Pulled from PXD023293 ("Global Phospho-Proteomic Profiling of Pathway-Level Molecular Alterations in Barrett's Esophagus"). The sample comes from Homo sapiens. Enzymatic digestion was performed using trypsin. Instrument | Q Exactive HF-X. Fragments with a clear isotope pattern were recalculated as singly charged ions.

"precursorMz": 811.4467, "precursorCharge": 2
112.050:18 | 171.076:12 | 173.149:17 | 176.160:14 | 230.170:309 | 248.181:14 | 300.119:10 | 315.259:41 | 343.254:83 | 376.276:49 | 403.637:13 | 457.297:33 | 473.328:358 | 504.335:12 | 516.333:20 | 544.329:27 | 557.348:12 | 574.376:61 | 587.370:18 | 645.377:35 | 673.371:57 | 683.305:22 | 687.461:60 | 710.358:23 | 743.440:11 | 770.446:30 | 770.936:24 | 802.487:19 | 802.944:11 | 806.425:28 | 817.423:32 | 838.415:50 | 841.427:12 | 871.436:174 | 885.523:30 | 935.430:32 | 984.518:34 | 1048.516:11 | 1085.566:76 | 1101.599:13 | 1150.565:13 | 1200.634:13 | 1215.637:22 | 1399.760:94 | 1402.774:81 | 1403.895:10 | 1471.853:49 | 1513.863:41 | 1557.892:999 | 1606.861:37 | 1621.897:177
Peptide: [+229.1629]-LNSEM[+15.9949]DITPK[+229.1629] (0.99)
Formula: C64[13C]8H122N14[15N]2O23S
Precursor mass error: -0.6 ppm
Share of listed intensity explained: 50%
Cleavages seen: 9 of 9
Protein match: Myoferlin (MYOF, Q9NZM1)
Observed mass: 1620.879 Da
What each peak is: 230.170 is intact tag; 315.259 is a1; 343.254 is b1; 376.276 is y1; 457.297 is b2; 473.328 is y2; 516.333 is a3; 544.329 is b3; 557.348 is y3-NH3; 574.376 is y3; 645.377 is a4; 673.371 is b4; 687.461 is y4; 802.487 is y5; 871.436 is b6-CH4SO; 885.523 is y6-CH4SO; 935.430 is b6; 984.518 is b7-CH4SO; 1048.516 is b7; 1085.566 is b8-CH4SO; 1101.599 is y8-CH4SO; 1215.637 is y9-CH4SO; 1621.897 is precursor